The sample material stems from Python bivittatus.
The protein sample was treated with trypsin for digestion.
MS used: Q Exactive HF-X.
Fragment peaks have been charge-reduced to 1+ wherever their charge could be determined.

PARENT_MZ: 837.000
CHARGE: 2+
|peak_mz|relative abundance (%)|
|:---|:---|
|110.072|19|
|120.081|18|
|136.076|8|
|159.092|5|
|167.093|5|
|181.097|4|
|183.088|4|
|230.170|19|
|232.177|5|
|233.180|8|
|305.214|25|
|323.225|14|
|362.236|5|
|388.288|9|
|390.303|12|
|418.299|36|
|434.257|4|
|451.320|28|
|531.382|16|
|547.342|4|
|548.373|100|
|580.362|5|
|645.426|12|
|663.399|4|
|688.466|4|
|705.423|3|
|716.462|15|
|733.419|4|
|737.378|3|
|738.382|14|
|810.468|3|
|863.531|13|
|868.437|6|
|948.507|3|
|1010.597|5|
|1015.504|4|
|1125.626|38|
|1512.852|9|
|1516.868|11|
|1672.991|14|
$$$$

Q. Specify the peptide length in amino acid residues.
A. Its length is 9 residues.

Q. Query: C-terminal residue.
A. K (lysine).

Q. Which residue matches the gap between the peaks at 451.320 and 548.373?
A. The interval measures 97.053 and matches proline (P), residue mass 97.053.

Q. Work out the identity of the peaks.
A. 451.320 is y1 +K[+304.2071], 548.373 is y2 +P, 663.399 is y3 +D, 810.468 is y4 +F, 418.299 is b1 +[+304.2071]-L, 531.382 is b2 +L, 645.426 is b3 +N, 716.462 is b4 +A, 863.531 is b5 +F, 1010.597 is b6 +F, 1125.626 is b7 +D, 390.303 is a1, 688.466 is a4, 1672.991 is precursor, 120.081 is immonium F, 305.214 is cleaved tag

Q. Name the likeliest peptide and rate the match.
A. [+304.2071]-LLNAFFDPK[+304.2071]
Probability correct: 99%
Alternatives: none

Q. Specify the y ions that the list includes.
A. y1, y2, y3 and y4.

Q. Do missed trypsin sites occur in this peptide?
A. It has none.

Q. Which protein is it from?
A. Oligophrenin-1 (OPHN1, A0A9F2WH44), residues 381 to 389.